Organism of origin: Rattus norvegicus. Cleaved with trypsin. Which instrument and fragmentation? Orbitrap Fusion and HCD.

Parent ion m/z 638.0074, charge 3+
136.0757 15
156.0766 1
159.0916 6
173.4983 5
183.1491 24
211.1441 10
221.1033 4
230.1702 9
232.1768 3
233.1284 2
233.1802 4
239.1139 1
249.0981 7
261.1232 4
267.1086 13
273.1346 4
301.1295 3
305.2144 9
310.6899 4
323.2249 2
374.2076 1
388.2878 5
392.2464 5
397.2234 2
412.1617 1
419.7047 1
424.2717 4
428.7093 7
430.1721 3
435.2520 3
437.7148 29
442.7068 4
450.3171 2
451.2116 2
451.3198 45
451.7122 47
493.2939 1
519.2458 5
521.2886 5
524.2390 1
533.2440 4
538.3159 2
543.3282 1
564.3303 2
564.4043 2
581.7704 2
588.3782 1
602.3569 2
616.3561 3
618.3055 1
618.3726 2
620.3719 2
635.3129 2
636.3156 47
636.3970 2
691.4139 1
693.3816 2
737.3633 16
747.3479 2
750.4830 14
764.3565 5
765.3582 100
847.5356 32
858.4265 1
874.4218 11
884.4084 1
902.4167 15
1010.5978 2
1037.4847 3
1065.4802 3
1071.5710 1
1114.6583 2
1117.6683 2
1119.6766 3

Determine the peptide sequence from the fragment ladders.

The neutral mass of the precursor (m/z 638.0074, 3+) is 1911.000 Da.

Here is the y series, read from the C-terminus and starting from water plus a proton (19.018):
y1 451.3198: +432.3020 = K(+304.21)
y3 750.4830: +299.1632 = perhaps L/I + W (order unknown)
y4 847.5356: +97.0526 = P
y5 1010.5978: +163.0622 = Y
The last y ion falls 901.41 short of MH+, which corresponds to a stretch that the mass alone does not identify

From a start of one proton (1.007), the b ions read from the N-terminal end:
b1 392.2464: +391.2391 = S with the terminal +304.21
b2 521.2886: +129.0422 = E
b3 636.3156: +115.0270 = D
b4 765.3582: +129.0426 = E
b5 902.4167: +137.0585 = H
b6 1065.4802: +163.0635 = Y

So far the sequence reads [TMTpro]-SEDEHYP<gap 299.1632>K[TMTpro], with masses in place of the unread parts.

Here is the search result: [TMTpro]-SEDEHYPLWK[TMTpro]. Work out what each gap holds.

The gap of 299.1632 is LW, calculated 299.163.
Calculated mass 1911.002 Da; observed 1911.000 Da.

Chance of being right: 99%
What each peak is: [(136.0757, "imm(Y)"), (159.0916, "imm(W)"), (183.1491, "internal PL-CO"), (211.1441, "internal PL"), (233.1284, "internal YP-CO"), (239.1139, "internal EH-CO"), (249.0981, "internal EH-H2O"), (261.1232, "internal YP"), (267.1086, "internal EH"), (273.1346, "internal HY-CO"), (301.1295, "internal HY"), (305.2144, "tag ion"), (310.6899, "y2-NH3++"), (374.2076, "internal YPL"), (392.2464, "b1"), (397.2234, "internal PLW"), (412.1617, "internal EHY-H2O"), (424.2717, "y4++"), (430.1721, "internal EHY"), (442.7068, "b5-H2O++"), (451.3198, "y1"), (451.7122, "b5++"), (493.2939, "a2"), (521.2886, "b2"), (524.2390, "b6-H2O++"), (533.2440, "b6++"), (581.7704, "b7++"), (618.3055, "b3-H2O"), (620.3719, "y2-NH3"), (636.3156, "b3"), (737.3633, "a4"), (747.3479, "b4-H2O"), (750.4830, "y3"), (765.3582, "b4"), (847.5356, "y4"), (874.4218, "a5"), (884.4084, "b5-H2O"), (902.4167, "b5"), (1010.5978, "y5"), (1037.4847, "a6"), (1065.4802, "b6")]